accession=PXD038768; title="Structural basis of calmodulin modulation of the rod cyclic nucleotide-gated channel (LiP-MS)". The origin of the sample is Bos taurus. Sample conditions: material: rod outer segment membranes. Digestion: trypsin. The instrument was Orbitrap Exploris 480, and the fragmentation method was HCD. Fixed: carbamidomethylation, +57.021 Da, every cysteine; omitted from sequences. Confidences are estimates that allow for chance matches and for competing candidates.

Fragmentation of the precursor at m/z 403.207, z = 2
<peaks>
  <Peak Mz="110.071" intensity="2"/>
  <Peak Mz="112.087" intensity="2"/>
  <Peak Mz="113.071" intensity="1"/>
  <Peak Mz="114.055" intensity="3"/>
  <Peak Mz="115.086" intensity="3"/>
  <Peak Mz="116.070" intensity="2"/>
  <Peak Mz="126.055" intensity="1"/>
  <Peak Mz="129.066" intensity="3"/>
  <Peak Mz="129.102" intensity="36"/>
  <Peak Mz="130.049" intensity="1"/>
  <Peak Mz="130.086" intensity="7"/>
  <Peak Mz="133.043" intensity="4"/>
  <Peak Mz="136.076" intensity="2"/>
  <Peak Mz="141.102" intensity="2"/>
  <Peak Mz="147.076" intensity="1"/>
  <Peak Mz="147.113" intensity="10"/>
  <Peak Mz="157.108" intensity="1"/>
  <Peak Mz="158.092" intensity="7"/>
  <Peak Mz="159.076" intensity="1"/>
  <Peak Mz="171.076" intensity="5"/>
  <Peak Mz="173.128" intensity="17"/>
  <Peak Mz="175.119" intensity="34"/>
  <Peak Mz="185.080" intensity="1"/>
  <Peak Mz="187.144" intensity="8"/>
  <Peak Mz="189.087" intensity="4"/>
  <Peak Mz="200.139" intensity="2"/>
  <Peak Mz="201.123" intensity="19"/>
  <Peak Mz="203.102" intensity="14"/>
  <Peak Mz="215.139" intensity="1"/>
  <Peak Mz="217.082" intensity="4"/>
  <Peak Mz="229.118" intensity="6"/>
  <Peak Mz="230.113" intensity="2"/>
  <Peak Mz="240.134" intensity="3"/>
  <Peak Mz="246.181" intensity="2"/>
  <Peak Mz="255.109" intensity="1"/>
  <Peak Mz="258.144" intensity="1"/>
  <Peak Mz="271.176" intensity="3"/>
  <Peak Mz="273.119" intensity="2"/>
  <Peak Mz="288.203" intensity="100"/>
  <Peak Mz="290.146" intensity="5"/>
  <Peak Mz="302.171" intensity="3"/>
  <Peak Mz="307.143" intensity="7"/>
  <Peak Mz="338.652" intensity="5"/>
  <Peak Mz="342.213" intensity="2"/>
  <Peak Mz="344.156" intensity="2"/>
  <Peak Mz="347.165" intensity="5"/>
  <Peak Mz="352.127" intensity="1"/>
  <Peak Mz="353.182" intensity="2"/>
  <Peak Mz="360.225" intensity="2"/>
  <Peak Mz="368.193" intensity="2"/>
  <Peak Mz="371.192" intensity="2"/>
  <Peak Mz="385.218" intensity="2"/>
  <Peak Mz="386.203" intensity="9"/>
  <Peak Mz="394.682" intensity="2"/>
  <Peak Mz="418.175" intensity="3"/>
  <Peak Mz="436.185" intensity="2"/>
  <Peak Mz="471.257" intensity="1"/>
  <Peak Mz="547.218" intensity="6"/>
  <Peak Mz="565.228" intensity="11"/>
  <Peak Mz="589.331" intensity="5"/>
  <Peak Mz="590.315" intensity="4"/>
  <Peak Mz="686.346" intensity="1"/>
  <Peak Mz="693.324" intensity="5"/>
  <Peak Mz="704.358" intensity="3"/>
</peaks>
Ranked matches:
1. TDTQNVK | 85%
PTMs: none
Chemical formula: C32H56N10O14
Calculated monoisotopic mass: 804.3977 Da
Bond coverage: 5 of 6
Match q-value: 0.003
Precursor neutral mass: 804.399 Da
Cleavage: one end was not made by the enzyme
Residues the ladder does not order: T3-Q4
What each peak is:
y1-H2O	129.10
y1-NH3	130.09
y1	147.11
a2	189.09
b2	217.08
y2	246.18
y3-H2O	342.21
y3	360.23
y4-NH3	471.26
y5	589.33
y6-H2O	686.35
y6	704.36